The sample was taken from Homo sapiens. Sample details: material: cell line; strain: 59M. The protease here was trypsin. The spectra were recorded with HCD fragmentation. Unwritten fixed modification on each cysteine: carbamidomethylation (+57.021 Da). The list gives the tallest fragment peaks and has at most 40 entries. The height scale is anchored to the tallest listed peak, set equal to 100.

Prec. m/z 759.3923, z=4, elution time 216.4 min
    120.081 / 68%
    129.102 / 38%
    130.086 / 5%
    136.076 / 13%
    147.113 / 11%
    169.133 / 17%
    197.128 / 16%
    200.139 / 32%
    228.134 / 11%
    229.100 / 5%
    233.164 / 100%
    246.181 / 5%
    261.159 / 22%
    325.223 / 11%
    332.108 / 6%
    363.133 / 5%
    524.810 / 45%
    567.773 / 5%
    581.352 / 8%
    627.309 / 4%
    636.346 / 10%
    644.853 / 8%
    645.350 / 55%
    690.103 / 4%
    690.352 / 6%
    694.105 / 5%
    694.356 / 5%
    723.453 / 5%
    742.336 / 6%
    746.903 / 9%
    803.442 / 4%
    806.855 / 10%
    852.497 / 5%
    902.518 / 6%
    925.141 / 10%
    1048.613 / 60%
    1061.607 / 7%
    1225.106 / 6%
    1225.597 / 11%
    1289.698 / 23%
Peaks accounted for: 147.113: y1 +K, 246.181: y2 +V, 723.453: y6, 852.497: y7 +E, 1048.613: y9 +PV, 524.810: y9²⁺, 581.352: y10²⁺ +I, 746.903: y13²⁺ +SDE, 925.141: y23³⁺, 694.105: y23⁴⁺, 261.159: b2 +FI, 129.102: y1-H2O, 130.086: y1-NH3, 233.164: a2, 169.133: internal PV-CO, 197.128: internal PV, 200.139: internal QV-CO, 228.134: internal QV, 325.223: internal PVK, 332.108: internal SDE, 690.352: internal PVEHQV, 120.081: imm. F, 136.076: imm. Y, 694.356: y23⁴⁺ M+1
Best match: FIPVKPCFYQNFSDEIPVEHQVLVK picked at isotope +1 (very likely, 85%); anything else (long shot, 15%)
Mods: only the fixed ones | Elemental formula: C143H213N33O38S | Share of listed intensity explained: 75% | Protein match: Secretory carrier-associated membrane protein 4 (SCAMP4, Q969E2) | Residues: 14-38 | Species: Homo sapiens